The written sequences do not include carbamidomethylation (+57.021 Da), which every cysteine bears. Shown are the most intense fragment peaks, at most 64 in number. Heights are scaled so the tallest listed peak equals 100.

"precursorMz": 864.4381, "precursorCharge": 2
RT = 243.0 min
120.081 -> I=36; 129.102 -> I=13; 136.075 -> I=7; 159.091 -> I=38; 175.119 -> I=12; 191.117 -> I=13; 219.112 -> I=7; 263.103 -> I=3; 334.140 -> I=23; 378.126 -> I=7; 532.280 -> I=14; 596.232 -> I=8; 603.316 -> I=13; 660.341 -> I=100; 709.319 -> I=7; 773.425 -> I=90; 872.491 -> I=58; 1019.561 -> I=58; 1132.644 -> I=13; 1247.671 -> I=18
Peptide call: AFDFDLFVIGAGSGGVR
Certainty: 0.99
Calculated mass: 1726.8679 Da
Mass error: -3.6 ppm
Explained intensity: 89%
Bond coverage: 11 of 16
Fragment ions: 120.081 imm F, 175.119 y1, 191.117 a2, 219.112 b2, 263.103 internal FD, 334.140 b3, 378.126 internal DFD, 532.280 y6, 596.232 b5, 603.316 y7, 660.341 y8, 709.319 b6, 773.425 y9, 872.491 y10, 1019.561 y11, 1132.644 y12, 1247.671 y13

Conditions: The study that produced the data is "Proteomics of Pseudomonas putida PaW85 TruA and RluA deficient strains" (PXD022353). Sample species: Pseudomonas putida KT2440. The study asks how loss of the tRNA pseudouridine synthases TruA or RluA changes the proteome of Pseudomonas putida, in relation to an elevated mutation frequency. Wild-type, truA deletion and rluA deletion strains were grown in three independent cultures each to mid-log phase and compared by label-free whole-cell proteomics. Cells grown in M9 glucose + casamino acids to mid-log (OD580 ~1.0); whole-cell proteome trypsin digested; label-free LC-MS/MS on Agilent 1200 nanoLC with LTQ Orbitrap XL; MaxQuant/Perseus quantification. Experimental condition: strain: PaW85 (KT2440 isogenic); material: whole cells; genotype: rluA deletion; medium: M9 glucose + casamino acids; time: mid-log phase. Proteins were proteolysed with trypsin. The data come from LTQ Orbitrap XL.